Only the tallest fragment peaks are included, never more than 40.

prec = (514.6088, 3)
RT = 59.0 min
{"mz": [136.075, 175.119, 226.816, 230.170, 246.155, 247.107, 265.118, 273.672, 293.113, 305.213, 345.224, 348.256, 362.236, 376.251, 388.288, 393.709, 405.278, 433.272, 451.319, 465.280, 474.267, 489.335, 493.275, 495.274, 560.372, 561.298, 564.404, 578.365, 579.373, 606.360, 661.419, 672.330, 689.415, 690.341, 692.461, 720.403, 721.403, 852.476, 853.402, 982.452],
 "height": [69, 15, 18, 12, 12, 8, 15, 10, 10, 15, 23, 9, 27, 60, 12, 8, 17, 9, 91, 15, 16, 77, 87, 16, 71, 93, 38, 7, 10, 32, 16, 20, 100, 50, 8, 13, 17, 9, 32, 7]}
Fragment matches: 175.119 is y1 +R; 246.155 is y2 +A; 345.224 is y3 +V; 474.267 is y4 +E; 561.298 is y5 +S; 690.341 is y6 +E; 853.402 is y7 +Y; 982.452 is y8 +E; 376.251 is b1 +[+304.2071]-A; 489.335 is b2 +I; 560.372 is b3 +A; 689.415 is b4 +E; 852.476 is b5 +Y; 672.330 is y6-H2O; 348.256 is a1; 661.419 is a4; 265.118 is internal-EY-CO; 293.113 is internal-EY; 136.075 is Imm-Y; 305.213 is whole tag
First choice: [+304.2071]-AIAEYESEVAR (confidence 99%)
Calculated monoisotopic mass: 1540.8058 Da
Error: -0.8 ppm
Intensity explained: 61%
Backbone bonds with an ion: 10 of 10
From protein: Uncharacterized protein (Bd2697, Q6MJS2)
Location: 326-336
Protein's organism: Bdellovibrio bacteriovorus
Residues the ladder does not order: none

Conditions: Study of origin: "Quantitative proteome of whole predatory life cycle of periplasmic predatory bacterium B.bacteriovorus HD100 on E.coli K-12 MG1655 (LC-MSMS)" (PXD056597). In terms of species, the sample is from Bdellovibrio bacteriovorus HD100. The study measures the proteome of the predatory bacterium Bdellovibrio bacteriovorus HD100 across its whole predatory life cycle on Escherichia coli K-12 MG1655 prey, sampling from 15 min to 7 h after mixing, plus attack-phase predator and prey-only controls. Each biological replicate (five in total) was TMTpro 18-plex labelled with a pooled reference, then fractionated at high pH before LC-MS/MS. Sample details: strain: HD100 and K-12 MG1655; material: cell pellet; genotype: wild type; medium: Ca/HEPES buffer. Digestion was done with trypsin. Mass spectrometer: Orbitrap Fusion Lumos.